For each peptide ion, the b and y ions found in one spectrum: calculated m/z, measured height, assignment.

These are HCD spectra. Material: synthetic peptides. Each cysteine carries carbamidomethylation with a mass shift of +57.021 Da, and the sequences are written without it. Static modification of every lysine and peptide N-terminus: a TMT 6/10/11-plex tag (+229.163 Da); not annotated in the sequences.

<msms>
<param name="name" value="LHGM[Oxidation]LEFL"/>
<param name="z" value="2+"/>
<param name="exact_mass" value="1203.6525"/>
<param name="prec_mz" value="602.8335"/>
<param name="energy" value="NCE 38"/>
<MZ>132.102 279.170 342.689 343.254 399.231 463.752 480.313 537.335 684.370 797.454 926.497</MZ>
<h>3 10 100 5 23 18 8 7 7 2 3</h>
<ann>"y_1" "y_2" "b_4++" "b_1" "b_5++" "b_6++" "b_2" "b_3" "b_4" "b_5" "b_6"</ann>
</msms>

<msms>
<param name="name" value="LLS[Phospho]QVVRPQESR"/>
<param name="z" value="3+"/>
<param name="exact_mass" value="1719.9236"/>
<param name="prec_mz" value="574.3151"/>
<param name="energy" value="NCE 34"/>
<MZ>175.119 262.151 308.656 343.254 386.707 391.194 436.241 456.338 485.775 549.804 553.320 616.305 730.397</MZ>
<h>28 100 9 16 6 3 9 7 7 22 5 37 5</h>
<ann>"y_1" "y_2" "y_5++" "b_1" "y_6++" "y_3" "y_7++" "b_2" "y_8++" "y_9++" "b_7++" "y_5" "b_10++"</ann>
</msms>

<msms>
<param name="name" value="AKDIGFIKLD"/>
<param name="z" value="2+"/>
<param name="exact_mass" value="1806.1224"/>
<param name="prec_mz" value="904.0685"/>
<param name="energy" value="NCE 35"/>
<MZ>301.207 545.837 602.379 604.387 658.465 717.471 753.968 773.492 781.008 837.550 864.539 886.576 921.561 943.598 1034.645 1090.666 1149.672 1203.750 1506.930</MZ>
<h>12 8 5 34 14 13 11 90 100 53 6 17 21 13 36 22 9 19 4</h>
<ann>"b_1" "b_6++" "b_7++" "y_3" "b_2" "y_4" "y_9++" "b_3" "b_8++" "b_9++" "y_5" "b_4" "y_6" "b_5" "y_7" "b_6" "y_8" "b_7" "y_9"</ann>
</msms>

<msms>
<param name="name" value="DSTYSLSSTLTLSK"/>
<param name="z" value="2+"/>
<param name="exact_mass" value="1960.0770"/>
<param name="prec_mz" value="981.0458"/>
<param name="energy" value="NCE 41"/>
<MZ>345.197 376.276 432.229 463.308 533.277 576.392 677.440 696.340 783.372 790.524 891.571 896.456 978.603 983.488 1065.635 1070.520 1171.568 1178.719 1265.751 1284.652 1385.700 1428.815</MZ>
<h>100 73 58 91 75 35 39 56 71 15 10 25 9 22 13 11 9 4 4 3 3 1</h>
<ann>"b_1" "y_1" "b_2" "y_2" "b_3" "y_3" "y_4" "b_4" "b_5" "y_5" "y_6" "b_6" "y_7" "b_7" "y_8" "b_8" "b_9" "y_9" "y_10" "b_10" "b_11" "y_11"</ann>
</msms>

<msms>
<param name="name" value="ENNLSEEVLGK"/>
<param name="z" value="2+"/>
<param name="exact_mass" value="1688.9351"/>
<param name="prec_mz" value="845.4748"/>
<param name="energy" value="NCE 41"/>
<MZ>359.213 376.276 433.297 473.256 546.381 587.299 645.450 700.383 774.492 787.415 903.535 916.457 990.567 1045.500 1144.568 1331.737</MZ>
<h>65 52 78 51 41 100 26 50 19 32 6 53 16 63 17 7</h>
<ann>"b_1" "y_1" "y_2" "b_2" "y_3" "b_3" "y_4" "b_4" "y_5" "b_5" "y_6" "b_6" "y_7" "b_7" "b_8" "y_10"</ann>
</msms>

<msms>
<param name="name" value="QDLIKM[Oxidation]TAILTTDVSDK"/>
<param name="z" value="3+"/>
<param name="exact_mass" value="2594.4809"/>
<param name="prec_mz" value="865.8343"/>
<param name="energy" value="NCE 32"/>
<MZ>376.276 473.256 491.303 528.845 578.335 586.340 602.362 652.886 677.403 688.405 699.424 744.947 792.430 801.489 852.013 893.478 960.050 994.525 1009.584 1062.124 1107.609 1110.614 1220.694 1291.731</MZ>
<h>100 31 15 23 46 8 15 15 46 46 23 85 15 54 15 38 38 46 8 8 31 23 46 8</h>
<ann>"y_1" "b_2" "y_2" "b_5++" "y_3" "b_3" "b_6++" "b_7++" "y_4" "b_8++" "b_4" "b_9++" "y_5" "b_10++" "b_11++" "y_6" "b_13++" "y_7" "b_14++" "y_15++" "y_8" "b_16++" "y_9" "y_10"</ann>
</msms>